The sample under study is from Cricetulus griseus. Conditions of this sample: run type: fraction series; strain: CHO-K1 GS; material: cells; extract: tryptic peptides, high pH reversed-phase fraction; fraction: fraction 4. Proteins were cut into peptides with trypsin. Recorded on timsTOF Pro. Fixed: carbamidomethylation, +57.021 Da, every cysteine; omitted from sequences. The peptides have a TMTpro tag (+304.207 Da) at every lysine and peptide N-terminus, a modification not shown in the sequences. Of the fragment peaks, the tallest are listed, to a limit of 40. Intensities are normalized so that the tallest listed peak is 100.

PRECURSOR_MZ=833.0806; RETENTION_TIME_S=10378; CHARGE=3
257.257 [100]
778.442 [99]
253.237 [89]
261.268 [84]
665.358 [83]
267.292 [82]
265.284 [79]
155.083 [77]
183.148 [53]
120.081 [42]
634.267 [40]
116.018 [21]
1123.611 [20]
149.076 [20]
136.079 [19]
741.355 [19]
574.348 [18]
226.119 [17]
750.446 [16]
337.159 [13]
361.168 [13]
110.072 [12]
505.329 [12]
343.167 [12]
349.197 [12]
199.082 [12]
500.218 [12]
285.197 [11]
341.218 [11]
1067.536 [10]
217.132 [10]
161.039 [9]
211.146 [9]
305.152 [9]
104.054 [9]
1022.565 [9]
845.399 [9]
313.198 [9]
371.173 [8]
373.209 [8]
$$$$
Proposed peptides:
* SLCIPFTPLCELQPGAMCV (90%)
Modifications: only the fixed ones
Molecular formula: C103[13C]7H178N24[15N]2O31S4
Calculated monoisotopic mass: 2496.2210 Da
Error: -0.4 ppm
Intensity explained: 32%
Bonds covered: 6 of 18
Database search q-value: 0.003
Precursor neutral mass: 2496.220 Da
Peptide ends: one end was not made by the enzyme
Stretches of unproven order: S1-L2, P5-F6, P8-Q13, P14-V19
Assignments: 634.267 is y6 | 505.329 is b2 +SL | 665.358 is b3 +C | 778.442 is b4 +I | 1022.565 is b6 +PF | 1123.611 is b7 +T | 750.446 is a4 | 226.119 is int(PGA) | 371.173 is int(CIP) | 500.218 is int(PLCE) | 741.355 is int(PLCELQ) | 104.054 is imm. M | 120.081 is imm. F